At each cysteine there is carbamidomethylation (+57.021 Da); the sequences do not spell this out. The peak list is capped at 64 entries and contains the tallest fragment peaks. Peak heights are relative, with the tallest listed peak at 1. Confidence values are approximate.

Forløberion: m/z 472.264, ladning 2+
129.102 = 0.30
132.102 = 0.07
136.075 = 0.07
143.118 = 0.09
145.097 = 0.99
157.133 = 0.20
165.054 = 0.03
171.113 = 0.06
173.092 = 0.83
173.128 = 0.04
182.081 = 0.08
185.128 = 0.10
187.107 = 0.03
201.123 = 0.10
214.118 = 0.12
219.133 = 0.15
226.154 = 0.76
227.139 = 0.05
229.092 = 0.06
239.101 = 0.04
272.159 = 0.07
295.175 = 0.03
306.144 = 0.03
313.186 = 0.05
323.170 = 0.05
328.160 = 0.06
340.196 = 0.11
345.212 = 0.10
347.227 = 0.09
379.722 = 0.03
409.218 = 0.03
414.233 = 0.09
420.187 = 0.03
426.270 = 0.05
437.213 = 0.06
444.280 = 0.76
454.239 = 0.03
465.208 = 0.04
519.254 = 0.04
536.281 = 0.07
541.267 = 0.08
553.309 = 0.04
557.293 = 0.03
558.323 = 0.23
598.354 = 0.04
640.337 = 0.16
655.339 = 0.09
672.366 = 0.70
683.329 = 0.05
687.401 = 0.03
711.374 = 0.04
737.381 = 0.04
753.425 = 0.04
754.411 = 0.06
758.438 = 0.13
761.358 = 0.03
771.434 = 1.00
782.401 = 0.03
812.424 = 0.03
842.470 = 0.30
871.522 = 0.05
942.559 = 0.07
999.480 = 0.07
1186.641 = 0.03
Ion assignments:
132.102 y1
219.133 y2
347.227 y3
444.280 y4
558.323 y5
672.366 y6
771.434 y7
842.470 y8
173.092 b2
272.159 b3
812.424 b8
201.123 y2-H2O
426.270 y4-H2O
655.339 y6-NH3
753.425 y7-H2O
754.411 y7-NH3
145.097 a2
143.118 AV-CO internal
171.113 AV internal
214.118 VN internal
226.154 PK internal
229.092 NN internal
295.175 PKS-H2O internal
313.186 PKS internal
328.160 VNN internal
340.196 NPK internal
454.239 NNPK internal
Proposed sequence: TAVNNPKSL (0.99)
Modified residues: none; Calculated mass: 942.5134 Da; Explained intensity: 74%; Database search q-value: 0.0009; Source protein: Protein-S-isoprenylcysteine O-methyltransferase (ICMT, O60725); Residues: 111-119; Measured neutral mass: 942.513 Da

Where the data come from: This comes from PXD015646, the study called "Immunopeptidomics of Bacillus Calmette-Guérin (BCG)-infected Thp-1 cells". Sample details: organism: Homo sapiens infected with Mycobacterium bovis BCG; strain: THP-1; material: macrophage-like cells (PMA-differentiated); treatment: infection with BCG-GFP; extract: HLA class I-bound peptides (W6/32 immunoprecipitation); fraction: pooled odd HPLC fractions. The experiment did not involve protease digestion of the sample. The mass spectrometer used for acquisition was Orbitrap Fusion Lumos.